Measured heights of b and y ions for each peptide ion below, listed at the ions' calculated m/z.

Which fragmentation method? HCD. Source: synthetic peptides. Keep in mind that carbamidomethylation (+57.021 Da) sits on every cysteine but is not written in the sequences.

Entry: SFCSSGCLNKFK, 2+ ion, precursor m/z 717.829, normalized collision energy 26
(1288.545, 8) (b11)
(1200.550, 33) (y10)
(1040.519, 55) (y9)
(953.487, 25) (y8)
(866.455, 22) (y7)
(809.434, 7) (y6)
(674.313, 16) (y11^2+)
(649.403, 3) (y5)
(600.779, 100) (y10^2+)
(536.319, 8) (y4)
(520.763, 3) (y9^2+)
(422.276, 6) (y3)
(395.138, 17) (b3)
(294.181, 15) (y2)
(235.108, 19) (b2)
(147.113, 10) (y1)

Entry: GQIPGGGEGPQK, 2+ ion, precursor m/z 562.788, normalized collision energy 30
(939.489, 5) (y10)
(826.405, 100) (y9)
(753.353, 1) (b9)
(729.353, 9) (y8)
(672.331, 4) (y7)
(615.310, 1) (y6)
(558.288, 1) (y5)
(470.248, 6) (y10^2+)
(429.246, 6) (y4)
(413.706, 51) (y9^2+)
(396.224, 1) (b4)
(372.224, 2) (y3)
(299.171, 10) (b3)
(186.087, 76) (b2)
(147.113, 1) (y1)

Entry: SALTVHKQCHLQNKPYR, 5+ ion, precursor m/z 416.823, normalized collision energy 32
(1343.664, 2) (y10)
(1215.605, 3) (y9)
(1055.574, 3) (y8)
(918.516, 9) (y7)
(854.447, 3) (y13^2+)
(805.432, 36) (y6)
(804.912, 24) (y12^2+)
(736.383, 44) (y11^2+)
(677.373, 21) (y5)
(672.336, 14) (y10^2+)
(641.344, 4) (y15^3+)
(635.997, 2) (b16^3+)
(608.306, 9) (y9^2+)
(603.649, 35) (y14^3+)
(569.967, 23) (y13^3+)
(563.330, 11) (y4)
(536.944, 89) (y12^3+)
(528.291, 9) (y8^2+)
(491.258, 5) (y11^3+)
(459.761, 11) (y7^2+)
(435.235, 100) (y3)
(388.198, 2) (b10^3+)
(339.190, 6) (y5^2+)
(338.182, 22) (y2)
(218.121, 13) (y3^2+)
(175.119, 25) (y1)
(159.076, 25) (b2)

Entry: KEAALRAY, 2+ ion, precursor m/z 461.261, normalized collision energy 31
(793.420, 100) (y7)
(740.441, 1) (b7)
(669.404, 1) (b6)
(664.378, 99) (y6)
(593.341, 17) (y5)
(522.303, 9) (y4)
(513.303, 1) (b5)
(409.219, 4) (y3)
(400.219, 1) (b4)
(370.724, 1) (b7^2+)
(335.206, 3) (b6^2+)
(329.182, 2) (b3)
(297.174, 1) (y5^2+)
(258.145, 5) (b2)
(253.118, 1) (y2)
(182.081, 2) (y1)

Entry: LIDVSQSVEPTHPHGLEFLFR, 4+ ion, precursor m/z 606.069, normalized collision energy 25
(1115.600, 7) (y9)
(1018.547, 1) (y8)
(991.000, 14) (y17^2+)
(971.504, 1) (b9)
(947.484, 5) (y16^2+)
(883.455, 48) (y15^2+)
(881.488, 2) (y7)
(842.462, 2) (b8)
(839.939, 22) (y14^2+)
(824.466, 4) (y6)
(790.404, 47) (y13^2+)
(770.891, 1) (b14^2+)
(770.062, 10) (y20^3+)
(743.393, 13) (b7)
(732.367, 63) (y19^3+)
(725.883, 100) (y12^2+)
(711.382, 3) (y5)
(694.025, 7) (y18^3+)
(677.357, 3) (y11^2+)
(661.002, 31) (y17^3+)
(656.361, 6) (b6)
(631.992, 7) (y16^3+)
(626.833, 4) (y10^2+)
(613.979, 1) (b17^3+)
(589.306, 5) (y15^3+)
(582.340, 3) (y4)
(570.965, 1) (b16^3+)
(560.295, 3) (y14^3+)
(558.303, 8) (y9^2+)
(533.271, 1) (b15^3+)
(528.303, 5) (b5)
(509.777, 1) (y8^2+)
(484.258, 19) (y12^3+)
(441.271, 10) (b4)
(435.271, 2) (y3)
(412.737, 9) (y6^2+)
(356.195, 1) (y5^2+)
(342.202, 28) (b3)
(322.187, 2) (y2)
(291.674, 1) (y4^2+)
(227.175, 54) (b2)
(175.119, 2) (y1)

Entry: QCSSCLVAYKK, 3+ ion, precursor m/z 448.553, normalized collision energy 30
(968.523, 1) (y8)
(881.491, 8) (y7)
(736.275, 7) (b6)
(721.461, 17) (y6)
(623.191, 22) (b5)
(608.377, 63) (y5)
(599.273, 3) (b10^2+)
(528.281, 23) (y9^2+)
(509.308, 100) (y4)
(484.765, 12) (y8^2+)
(463.161, 11) (b4)
(441.249, 11) (y7^2+)
(438.271, 31) (y3)
(376.129, 3) (b3)
(361.234, 1) (y6^2+)
(304.692, 7) (y5^2+)
(289.096, 11) (b2)
(275.208, 31) (y2)
(255.158, 8) (y4^2+)
(147.113, 19) (y1)

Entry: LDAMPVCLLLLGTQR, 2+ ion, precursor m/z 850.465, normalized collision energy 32
(1586.839, 1) (y14)
(1471.812, 2) (y13)
(1400.775, 3) (y12)
(1269.735, 100) (y11)
(1172.682, 9) (y10)
(1126.600, 1) (b10)
(1073.614, 30) (y9)
(1013.516, 1) (b9)
(913.583, 12) (y8)
(900.432, 1) (b8)
(800.499, 20) (y7)
(787.348, 1) (b7)
(700.891, 3) (y12^2+)
(687.415, 24) (y6)
(635.371, 15) (y11^2+)
(627.317, 1) (b6)
(586.845, 1) (y10^2+)
(574.331, 19) (y5)
(537.310, 1) (y9^2+)
(528.249, 1) (b5)
(461.247, 30) (y4)
(431.196, 3) (b4)
(404.225, 5) (y3)
(303.178, 3) (y2)
(300.155, 91) (b3)
(229.118, 39) (b2)
(175.119, 4) (y1)

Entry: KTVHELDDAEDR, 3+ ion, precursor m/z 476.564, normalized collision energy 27
(1099.465, 5) (y9)
(1009.495, 2) (b9)
(962.406, 20) (y8)
(938.458, 3) (b8)
(833.364, 40) (y7)
(823.431, 2) (b7)
(720.279, 100) (y6)
(708.404, 3) (b6)
(650.294, 55) (y11^2+)
(627.286, 2) (b11^2+)
(605.253, 59) (y5)
(599.770, 12) (y10^2+)
(595.320, 21) (b5)
(569.772, 4) (b10^2+)
(550.236, 57) (y9^2+)
(505.251, 8) (b9^2+)
(490.226, 44) (y4)
(481.707, 1) (y8^2+)
(469.733, 20) (b8^2+)
(466.277, 23) (b4)
(419.188, 31) (y3)
(417.185, 5) (y7^2+)
(412.219, 19) (b7^2+)
(360.643, 2) (y6^2+)
(354.706, 15) (b6^2+)
(329.218, 2) (b3)
(303.130, 2) (y5^2+)
(298.164, 30) (b5^2+)
(290.146, 31) (y2)
(245.616, 3) (y4^2+)
(233.642, 7) (b4^2+)
(175.119, 20) (y1)

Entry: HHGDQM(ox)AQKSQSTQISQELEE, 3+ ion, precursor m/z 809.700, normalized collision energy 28
(1264.549, 3) (b11)
(1140.519, 8) (b20^2+)
(1076.987, 7) (y19^2+)
(1076.511, 24) (y9)
(1075.998, 26) (b19^2+)
(1049.458, 7) (b9)
(1019.456, 100) (b18^2+)
(954.935, 40) (b17^2+)
(921.363, 31) (b8)
(890.905, 33) (b16^2+)
(847.404, 81) (y7)
(847.389, 81) (b15^2+)
(793.305, 13) (b7)
(790.847, 96) (b14^2+)
(734.320, 6) (y6)
(726.818, 18) (b13^2+)
(722.267, 8) (b6)
(676.294, 12) (b12^2+)
(647.288, 5) (y5)
(632.778, 15) (b11^2+)
(575.232, 8) (b5)
(568.749, 4) (b10^2+)
(525.233, 3) (b9^2+)
(519.230, 5) (y4)
(461.185, 3) (b8^2+)
(447.173, 16) (b4)
(397.156, 4) (b7^2+)
(390.187, 17) (y3)
(361.637, 9) (b6^2+)
(332.147, 2) (b3)
(288.120, 2) (b5^2+)
(277.103, 30) (y2)
(275.125, 47) (b2)
(148.060, 29) (y1)

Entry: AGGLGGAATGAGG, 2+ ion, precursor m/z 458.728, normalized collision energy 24
(841.416, 2) (b12)
(784.395, 26) (b11)
(731.368, 2) (y10)
(713.358, 37) (b10)
(656.336, 8) (b9)
(618.284, 8) (y9)
(561.263, 2) (y8)
(555.289, 9) (b8)
(484.251, 15) (b7)
(433.204, 18) (y6)
(413.214, 6) (b6)
(362.167, 26) (y5)
(356.193, 6) (b5)
(299.171, 14) (b4)
(261.119, 14) (y4)
(204.098, 16) (y3)
(186.087, 10) (b3)
(133.061, 100) (y2)
(129.066, 14) (b2)

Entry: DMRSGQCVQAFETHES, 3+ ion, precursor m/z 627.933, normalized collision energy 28
(1062.446, 10) (b9)
(1047.474, 7) (y9)
(948.406, 53) (y8)
(934.387, 37) (b8)
(835.319, 72) (b7)
(820.347, 100) (y7)
(749.310, 79) (y6)
(675.288, 60) (b6)
(602.242, 38) (y5)
(567.245, 28) (b10^2+)
(547.229, 7) (b5)
(531.726, 24) (b9^2+)
(524.241, 5) (y9^2+)
(490.208, 4) (b4)
(473.199, 32) (y4)
(467.697, 33) (b8^2+)
(418.163, 78) (b7^2+)
(403.176, 14) (b3)
(375.159, 13) (y6^2+)
(372.151, 29) (y3)
(338.148, 19) (b6^2+)
(106.050, 23) (y1)

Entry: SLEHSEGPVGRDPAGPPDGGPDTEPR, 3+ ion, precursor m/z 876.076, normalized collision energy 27
(1489.703, 12) (b15)
(1362.628, 17) (y14)
(1178.028, 46) (b24^2+)
(1149.031, 16) (y23^2+)
(1080.501, 100) (y22^2+)
(1036.985, 44) (y21^2+)
(972.464, 98) (y20^2+)
(943.953, 40) (y19^2+)
(899.921, 37) (b18^2+)
(845.893, 36) (y17^2+)
(828.385, 41) (y8)
(745.355, 11) (b15^2+)
(740.321, 16) (b7)
(683.299, 28) (b6)
(681.818, 17) (y14^2+)
(632.799, 38) (b12^2+)
(597.773, 12) (y12^2+)
(569.262, 40) (y11^2+)
(554.257, 17) (b5)
(502.262, 47) (y4)
(467.225, 35) (b4)
(272.172, 51) (y2)
(175.119, 10) (y1)

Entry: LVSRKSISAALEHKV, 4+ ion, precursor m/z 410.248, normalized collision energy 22
(854.473, 1) (y8)
(767.441, 1) (y7)
(713.412, 1) (y13^2+)
(696.902, 1) (b13^2+)
(696.404, 2) (y6)
(671.420, 2) (b6)
(669.896, 1) (y12^2+)
(628.372, 1) (b12^2+)
(625.367, 5) (y5)
(591.846, 1) (y11^2+)
(584.388, 1) (b5)
(563.851, 5) (b11^2+)
(527.798, 2) (y10^2+)
(512.283, 10) (y4)
(508.967, 55) (y14^3+)
(507.635, 6) (b14^3+)
(507.309, 12) (b10^2+)
(484.282, 2) (y9^2+)
(475.944, 100) (y13^3+)
(471.790, 3) (b9^2+)
(436.272, 6) (b8^2+)
(427.740, 7) (y8^2+)
(394.900, 1) (y11^3+)
(392.756, 1) (b7^2+)
(384.224, 2) (y7^2+)
(383.240, 8) (y3)
(348.706, 2) (y6^2+)
(338.542, 1) (b10^3+)
(336.214, 2) (b6^2+)
(313.187, 3) (y5^2+)
(292.698, 1) (b5^2+)
(256.645, 1) (y4^2+)
(246.181, 3) (y2)
(213.160, 9) (b2)
(192.124, 2) (y3^2+)
(118.086, 2) (y1)

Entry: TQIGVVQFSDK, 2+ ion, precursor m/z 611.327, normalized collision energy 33
(992.541, 58) (y9)
(879.457, 61) (y8)
(822.436, 8) (y7)
(723.367, 27) (y6)
(624.299, 16) (y5)
(499.287, 1) (b5)
(496.240, 18) (y4)
(400.219, 3) (b4)
(349.172, 10) (y3)
(343.198, 8) (b3)
(262.140, 2) (y2)
(230.114, 100) (b2)
(147.113, 5) (y1)